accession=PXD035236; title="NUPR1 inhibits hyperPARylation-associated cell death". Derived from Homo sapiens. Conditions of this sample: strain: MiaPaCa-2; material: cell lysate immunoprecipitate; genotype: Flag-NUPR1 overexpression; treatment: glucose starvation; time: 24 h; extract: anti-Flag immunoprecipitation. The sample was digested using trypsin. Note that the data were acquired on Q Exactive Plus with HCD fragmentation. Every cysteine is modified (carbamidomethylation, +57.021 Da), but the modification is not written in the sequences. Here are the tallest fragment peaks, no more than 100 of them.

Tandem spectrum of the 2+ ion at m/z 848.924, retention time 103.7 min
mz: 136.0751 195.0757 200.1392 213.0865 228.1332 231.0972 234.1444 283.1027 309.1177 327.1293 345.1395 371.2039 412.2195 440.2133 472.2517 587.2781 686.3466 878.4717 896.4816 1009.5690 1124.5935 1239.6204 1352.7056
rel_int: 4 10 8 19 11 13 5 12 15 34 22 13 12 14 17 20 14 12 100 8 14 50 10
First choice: ETNLDS[+27.9949]LPLVDTHSK
Assignment confidence: 90%
Modified residues: formylation on S6
Species: Homo sapiens
Order taken from the database: E1-T2, P8-L9, S14-K15
Annotation:
int NL-CO	200.1392
b_2-H2O	213.0865
int NL	228.1332
b_2	231.0972
y_2	234.1444
b_3-H2O	327.1293
b_3	345.1395
y_3	371.2039
b_4-H2O	440.2133
y_4	472.2517
y_5	587.2781
y_6	686.3466
y_8-H2O	878.4717
y_8	896.4816
y_9	1009.5690
y_10	1124.5935
y_11	1239.6204
y_12	1352.7056